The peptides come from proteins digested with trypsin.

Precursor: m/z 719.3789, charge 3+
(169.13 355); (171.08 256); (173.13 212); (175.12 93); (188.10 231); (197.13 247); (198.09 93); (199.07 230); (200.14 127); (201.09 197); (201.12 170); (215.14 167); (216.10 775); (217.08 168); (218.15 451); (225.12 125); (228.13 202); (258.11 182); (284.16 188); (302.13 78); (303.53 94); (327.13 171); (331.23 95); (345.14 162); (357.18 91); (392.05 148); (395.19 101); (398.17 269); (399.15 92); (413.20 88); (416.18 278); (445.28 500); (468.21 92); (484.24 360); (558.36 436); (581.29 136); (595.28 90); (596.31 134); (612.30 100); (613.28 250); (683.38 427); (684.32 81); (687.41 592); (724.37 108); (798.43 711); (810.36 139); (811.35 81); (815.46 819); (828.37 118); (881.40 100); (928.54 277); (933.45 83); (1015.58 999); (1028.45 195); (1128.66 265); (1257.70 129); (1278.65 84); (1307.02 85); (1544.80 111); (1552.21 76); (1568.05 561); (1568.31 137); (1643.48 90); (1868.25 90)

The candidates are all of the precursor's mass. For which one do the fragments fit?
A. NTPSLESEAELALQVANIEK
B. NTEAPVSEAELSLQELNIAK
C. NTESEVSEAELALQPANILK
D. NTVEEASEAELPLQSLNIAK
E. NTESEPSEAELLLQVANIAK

Choose B, NTEAPVSEAELSLQELNIAK.

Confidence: 90%
Fragment ions:
169.13  internal-PV-CO
188.10  a2+
197.13  internal-PV
198.09  b2-H2O+
199.07  b2-NH3+
200.14  y2-H2O+
201.09  internal-EA
201.12  y2-NH3+
216.10  b2+
217.08  internal-SE
218.15  y2+
228.13  internal-LN
258.11  internal-QE
284.16  internal-PVS
302.13  internal-TEA
327.13  b3-H2O+
331.23  y3+
345.14  b3+
357.18  internal-ELN
398.17  b4-H2O+
399.15  b4-NH3+
413.20  internal-PVSE
416.18  b4+
445.28  y4+
484.24  internal-PVSEA
558.36  y5+
595.28  b6-NH3+
612.30  b6+
613.28  internal-PVSEAE
687.41  y6+
798.43  y7-NH3+
810.36  b8-H2O+
811.35  b8-NH3+
815.46  y7+
828.37  b8+
881.40  b9-H2O+
928.54  y8+
1015.58  y9+
1028.45  b10+
1128.66  y10+
1257.70  y11+